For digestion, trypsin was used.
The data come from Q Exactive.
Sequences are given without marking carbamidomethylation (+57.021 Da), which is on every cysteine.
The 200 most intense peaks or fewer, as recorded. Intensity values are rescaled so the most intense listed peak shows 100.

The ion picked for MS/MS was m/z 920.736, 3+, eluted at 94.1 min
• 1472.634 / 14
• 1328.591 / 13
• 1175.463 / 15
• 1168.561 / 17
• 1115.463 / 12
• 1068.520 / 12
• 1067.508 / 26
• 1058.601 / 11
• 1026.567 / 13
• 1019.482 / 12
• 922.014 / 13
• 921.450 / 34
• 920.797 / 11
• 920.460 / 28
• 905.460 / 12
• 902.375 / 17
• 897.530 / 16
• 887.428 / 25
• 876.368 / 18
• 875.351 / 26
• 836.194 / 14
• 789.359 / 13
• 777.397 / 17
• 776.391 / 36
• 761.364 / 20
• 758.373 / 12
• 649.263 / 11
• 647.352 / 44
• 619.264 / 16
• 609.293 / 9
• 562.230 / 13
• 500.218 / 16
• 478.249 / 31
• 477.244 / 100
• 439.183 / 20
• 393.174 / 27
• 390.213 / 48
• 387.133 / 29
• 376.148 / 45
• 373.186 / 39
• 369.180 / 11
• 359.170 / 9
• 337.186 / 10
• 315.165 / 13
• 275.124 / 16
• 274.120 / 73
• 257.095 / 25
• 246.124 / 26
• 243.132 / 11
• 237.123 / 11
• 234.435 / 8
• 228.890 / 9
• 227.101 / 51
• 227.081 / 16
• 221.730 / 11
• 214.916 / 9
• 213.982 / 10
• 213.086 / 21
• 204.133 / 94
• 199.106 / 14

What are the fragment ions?
- 204.13: y2
- 390.21: y3
- 477.24: y4
- 647.35: y6
- 776.39: y7
- 1067.51: y9
- 1168.56: y10
- 1328.59: y11
- 1472.63: y13
- 274.12: b2
- 500.22: b4
- 875.35: b7
- 1175.46: b10
- 373.19: y3-NH3
- 758.37: y7-H2O
- 887.43: y8-NH3
- 246.12: a2
- 199.11: int PE-CO
- 213.09: int PD
- 227.10: int PE
- 315.17: int GGLS
- 376.15: int PDY
- 387.13: int CPE
- 393.17: int TYQ
- 439.18: int PEPD
- 562.23: int PDYW
- 275.12: b2 isotope
- 478.25: y4 isotope
- 777.40: y7 isotope
- 1068.52: y9 isotope

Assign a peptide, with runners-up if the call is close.
ICPEPDYWGGLSGCTYQEGISWGK, high

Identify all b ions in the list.
b2, b4, b7 and b10.